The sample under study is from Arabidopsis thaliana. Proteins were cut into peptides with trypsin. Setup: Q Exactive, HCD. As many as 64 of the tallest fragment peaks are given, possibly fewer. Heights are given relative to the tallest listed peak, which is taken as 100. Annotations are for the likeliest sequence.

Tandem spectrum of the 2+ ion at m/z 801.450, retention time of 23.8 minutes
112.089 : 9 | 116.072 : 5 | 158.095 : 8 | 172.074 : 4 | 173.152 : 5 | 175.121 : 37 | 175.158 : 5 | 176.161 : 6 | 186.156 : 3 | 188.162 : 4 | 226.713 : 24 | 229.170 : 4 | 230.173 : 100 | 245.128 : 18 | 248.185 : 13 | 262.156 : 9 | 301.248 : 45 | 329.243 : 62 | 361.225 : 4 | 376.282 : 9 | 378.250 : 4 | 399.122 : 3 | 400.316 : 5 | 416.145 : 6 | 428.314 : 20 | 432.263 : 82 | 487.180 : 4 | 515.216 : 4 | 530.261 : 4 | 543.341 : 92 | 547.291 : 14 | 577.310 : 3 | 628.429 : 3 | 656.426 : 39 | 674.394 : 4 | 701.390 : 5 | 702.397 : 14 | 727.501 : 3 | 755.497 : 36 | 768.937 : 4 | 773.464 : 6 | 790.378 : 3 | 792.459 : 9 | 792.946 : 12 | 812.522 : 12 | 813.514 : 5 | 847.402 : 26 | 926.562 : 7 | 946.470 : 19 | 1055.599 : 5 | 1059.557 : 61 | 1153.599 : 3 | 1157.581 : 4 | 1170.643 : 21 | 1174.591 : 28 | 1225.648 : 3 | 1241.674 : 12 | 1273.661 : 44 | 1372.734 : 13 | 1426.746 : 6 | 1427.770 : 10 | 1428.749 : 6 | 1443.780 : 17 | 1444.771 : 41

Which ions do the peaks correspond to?
112.089 [immonium R-NH3] | 158.095 [y(1)-NH3] | 172.074 [int. GN] | 175.121 [y(1)] | 230.173 [tag ion] | 245.128 [y(2)-NH3] | 262.156 [y(2)] | 301.248 [a(1)] | 329.243 [b(1)] | 361.225 [y(3)] | 400.316 [a(2)] | 416.145 [int. GNED] | 428.314 [b(2)] | 432.263 [y(4)] | 530.261 [y(5)-NH3] | 543.341 [b(3)] | 547.291 [y(5)] | 628.429 [a(4)] | 656.426 [b(4)] | 727.501 [a(5)] | 755.497 [b(5)] | 790.378 [y(7)] | 812.522 [b(6)] | 813.514 [b(6) M+1] | 847.402 [y(8)] | 926.562 [b(7)] | 946.470 [y(9)] | 1055.599 [b(8)] | 1059.557 [y(10)] | 1153.599 [b(9)-NH3] | 1170.643 [b(9)] | 1174.591 [y(11)] | 1241.674 [b(10)] | 1273.661 [y(12)] | 1427.770 [b(12)]

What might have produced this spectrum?
(tmt)-VVDIVGNEDAVSR (99%)

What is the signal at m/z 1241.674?
What appears at m/z 1241.674 is b(10), namely the first 10 residues (VVDIVGNEDA), charge 1+.

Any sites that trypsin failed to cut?
None.